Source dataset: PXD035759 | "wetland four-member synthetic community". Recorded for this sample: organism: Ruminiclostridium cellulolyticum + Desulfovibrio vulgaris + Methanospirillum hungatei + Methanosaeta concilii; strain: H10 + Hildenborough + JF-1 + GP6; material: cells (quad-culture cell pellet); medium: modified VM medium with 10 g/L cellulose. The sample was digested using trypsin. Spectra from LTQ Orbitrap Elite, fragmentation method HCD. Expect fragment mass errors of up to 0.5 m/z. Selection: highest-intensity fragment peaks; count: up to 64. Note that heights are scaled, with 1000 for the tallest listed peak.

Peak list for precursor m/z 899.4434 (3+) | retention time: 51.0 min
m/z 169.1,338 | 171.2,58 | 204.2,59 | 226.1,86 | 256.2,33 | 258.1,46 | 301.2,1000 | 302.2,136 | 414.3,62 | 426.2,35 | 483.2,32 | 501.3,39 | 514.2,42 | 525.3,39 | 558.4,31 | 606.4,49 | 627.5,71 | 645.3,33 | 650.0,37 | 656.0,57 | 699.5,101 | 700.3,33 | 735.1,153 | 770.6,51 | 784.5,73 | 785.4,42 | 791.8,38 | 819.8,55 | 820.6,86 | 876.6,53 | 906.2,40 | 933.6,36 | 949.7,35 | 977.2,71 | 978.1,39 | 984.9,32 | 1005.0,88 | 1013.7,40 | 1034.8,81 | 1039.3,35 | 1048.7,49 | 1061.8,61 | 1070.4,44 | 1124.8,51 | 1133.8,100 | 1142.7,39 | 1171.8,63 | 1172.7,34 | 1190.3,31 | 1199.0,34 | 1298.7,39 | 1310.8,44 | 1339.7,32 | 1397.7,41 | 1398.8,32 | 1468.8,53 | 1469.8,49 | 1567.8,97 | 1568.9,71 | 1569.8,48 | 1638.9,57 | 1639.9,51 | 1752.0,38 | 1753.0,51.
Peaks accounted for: 169.1 [b4-H2O++] | 171.2 [b2+] | 204.2 [y3+] | 258.1 [b3+] | 301.2 [y4+] | 414.3 [y5+] | 426.2 [b5+] | 483.2 [y6-H2O+] | 501.3 [y6+] | 525.3 [b6+] | 558.4 [y7+] | 735.1 [b14++] | 784.5 [b15++] | 876.6 [b17++] | 933.6 [b18++] | 977.2 [b19++] | 1034.8 [b20++] | 1133.8 [b23-NH3++] | 1171.8 [y24++] | 1339.7 [b13+] | 1468.8 [b14+] | 1469.8 [b14+ isotope] | 1567.8 [b15+] | 1568.9 [b15+ isotope] | 1638.9 [b16+] | 1639.9 [b16+ isotope] | 1752.0 [b17+]
Rank 1: AVSPAVTNADHYLEVALNSDAGSLPAGG
Reliability: very strong, 99%
Mods: none; Formula: C116H182N32O42; Calculated mass: 2695.3089 Da; Intensity explained: 60%; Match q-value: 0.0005; Protein match: Cellulosome anchoring protein cohesin region (Ccel_0728, B8I7V0); Protein's organism: Ruminiclostridium cellulolyticum; Neutral mass: 2695.308 Da; Termini: one end was not made by the enzyme; Residues the ladder does not order: A1-V2, T7-L13, A26-G28